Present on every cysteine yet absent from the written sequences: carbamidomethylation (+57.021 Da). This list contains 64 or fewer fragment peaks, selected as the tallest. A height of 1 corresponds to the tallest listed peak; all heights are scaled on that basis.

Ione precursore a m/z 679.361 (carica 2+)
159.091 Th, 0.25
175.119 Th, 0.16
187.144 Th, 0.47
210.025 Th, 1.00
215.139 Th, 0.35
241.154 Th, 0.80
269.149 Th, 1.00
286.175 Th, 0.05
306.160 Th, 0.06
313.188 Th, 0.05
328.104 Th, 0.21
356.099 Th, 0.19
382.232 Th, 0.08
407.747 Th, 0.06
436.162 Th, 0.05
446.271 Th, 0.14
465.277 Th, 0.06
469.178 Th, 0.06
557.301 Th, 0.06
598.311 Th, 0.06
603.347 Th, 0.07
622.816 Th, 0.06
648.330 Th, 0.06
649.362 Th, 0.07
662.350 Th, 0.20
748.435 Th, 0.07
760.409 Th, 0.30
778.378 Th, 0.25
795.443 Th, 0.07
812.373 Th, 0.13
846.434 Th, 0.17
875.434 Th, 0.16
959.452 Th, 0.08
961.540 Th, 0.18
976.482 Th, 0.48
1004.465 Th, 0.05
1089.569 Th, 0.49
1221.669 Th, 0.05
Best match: [Delta:H(2)C(2)]-IELTDWQGNKK, favoured, 65%
Marked peaks:
159.091 Th, 0.25 = imm(W)
175.119 Th, 0.16 = ?
187.144 Th, 0.47 = LT-CO internal
210.025 Th, 1.00 = ?
215.139 Th, 0.35 = LT internal
241.154 Th, 0.80 = a2
269.149 Th, 1.00 = b2
286.175 Th, 0.05 = ?
306.160 Th, 0.06 = ?
313.188 Th, 0.05 = ?
328.104 Th, 0.21 = ?
356.099 Th, 0.19 = ?
382.232 Th, 0.08 = b3
407.747 Th, 0.06 = ?
436.162 Th, 0.05 = ?
446.271 Th, 0.14 = y4
465.277 Th, 0.06 = ?
469.178 Th, 0.06 = ?
557.301 Th, 0.06 = y5-NH3
598.311 Th, 0.06 = b5
603.347 Th, 0.07 = ?
622.816 Th, 0.06 = ?
648.330 Th, 0.06 = ?
649.362 Th, 0.07 = ?
662.350 Th, 0.20 = ?
748.435 Th, 0.07 = ?
760.409 Th, 0.30 = y6
778.378 Th, 0.25 = ?
795.443 Th, 0.07 = ?
812.373 Th, 0.13 = ?
846.434 Th, 0.17 = ?
875.434 Th, 0.16 = y7
959.452 Th, 0.08 = y8-NH3
961.540 Th, 0.18 = ?
976.482 Th, 0.48 = y8
1004.465 Th, 0.05 = ?
1089.569 Th, 0.49 = y9
1221.669 Th, 0.05 = ?

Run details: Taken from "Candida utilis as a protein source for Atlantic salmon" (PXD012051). Organism of origin: Salmo salar. Sample conditions: material: blood plasma. Protease for the digest: trypsin. Run on Q Exactive.